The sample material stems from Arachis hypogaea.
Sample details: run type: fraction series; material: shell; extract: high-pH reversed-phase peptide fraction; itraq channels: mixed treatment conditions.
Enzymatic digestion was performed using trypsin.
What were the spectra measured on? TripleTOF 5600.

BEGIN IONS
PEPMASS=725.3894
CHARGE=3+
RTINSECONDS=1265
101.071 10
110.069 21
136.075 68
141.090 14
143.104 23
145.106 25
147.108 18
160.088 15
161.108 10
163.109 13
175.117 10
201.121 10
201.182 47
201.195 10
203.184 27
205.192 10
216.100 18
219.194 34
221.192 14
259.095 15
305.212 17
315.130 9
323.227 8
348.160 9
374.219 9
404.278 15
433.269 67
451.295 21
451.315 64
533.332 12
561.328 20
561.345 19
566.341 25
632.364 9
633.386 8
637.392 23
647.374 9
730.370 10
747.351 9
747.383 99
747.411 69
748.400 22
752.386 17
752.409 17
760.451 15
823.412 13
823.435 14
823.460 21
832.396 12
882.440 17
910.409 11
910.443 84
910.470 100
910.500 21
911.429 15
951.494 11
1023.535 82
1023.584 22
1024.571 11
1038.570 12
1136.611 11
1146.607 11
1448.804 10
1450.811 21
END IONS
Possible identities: {"(itraq8)-QQADYIISQADADK(itraq8)": "99%"}
Calculated monoisotopic mass: 2173.1476 Da
Error: -0.6 ppm
Cleavages seen: 13 of 13
Labelled peaks: 101.071 -> immonium Q, 136.075 -> immonium Y, 201.121 -> IS internal, 305.212 -> intact tag, 315.130 -> QAD internal, 433.269 -> b1, 451.315 -> y1, 533.332 -> a2, 561.328 -> b2, 566.341 -> y2, 632.364 -> b3, 637.392 -> y3, 730.370 -> b4-17, 747.383 -> b4, 752.409 -> y4, 823.435 -> y5, 910.470 -> b5, 951.494 -> y6, 1023.535 -> b6, 1136.611 -> b7